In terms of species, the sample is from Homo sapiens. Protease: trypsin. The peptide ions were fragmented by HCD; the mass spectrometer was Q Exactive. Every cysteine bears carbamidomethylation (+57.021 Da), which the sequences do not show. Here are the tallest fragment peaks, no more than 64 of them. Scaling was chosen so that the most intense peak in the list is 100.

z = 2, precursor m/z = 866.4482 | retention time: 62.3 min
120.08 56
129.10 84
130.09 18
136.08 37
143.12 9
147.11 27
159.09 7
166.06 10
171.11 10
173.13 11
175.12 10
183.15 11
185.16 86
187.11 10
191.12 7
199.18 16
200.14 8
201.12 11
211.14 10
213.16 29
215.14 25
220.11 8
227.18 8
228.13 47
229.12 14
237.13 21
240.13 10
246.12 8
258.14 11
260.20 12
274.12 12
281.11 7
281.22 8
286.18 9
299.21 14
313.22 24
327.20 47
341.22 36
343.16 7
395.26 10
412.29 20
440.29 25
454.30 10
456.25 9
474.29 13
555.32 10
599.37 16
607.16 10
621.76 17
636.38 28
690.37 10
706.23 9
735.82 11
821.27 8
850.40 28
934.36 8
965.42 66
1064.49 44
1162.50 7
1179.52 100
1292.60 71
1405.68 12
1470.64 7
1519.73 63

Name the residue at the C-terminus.
K (lysine).

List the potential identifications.
1. VIGGLLDVDCSEDVIK, 0.99

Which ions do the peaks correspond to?
y10	1179.52
a2	185.16
y1-H2O	129.10
y11	1292.60
y8	965.42
y14	1519.73
int(IGG)	228.13
b4	327.20
y9	1064.49
int(IGGL)	341.22
b2	213.16
y7	850.40
y1	147.11
b5	440.29
a5	412.29
y1-NH3	130.09
int(LL-CO)	199.18
int(LD)	229.12
a4	299.21
y4	474.29
y12	1405.68
y2	260.20
int(LD-CO)	201.12
int(IG)	171.11
y6	690.37
int(IG-CO)	143.12
int(LL)	227.18

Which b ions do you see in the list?
b2, b4 and b5.

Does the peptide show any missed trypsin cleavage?
Missed sites: 0.

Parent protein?
Clathrin heavy chain 1 (CLTC, Q00610), residues 815 to 830.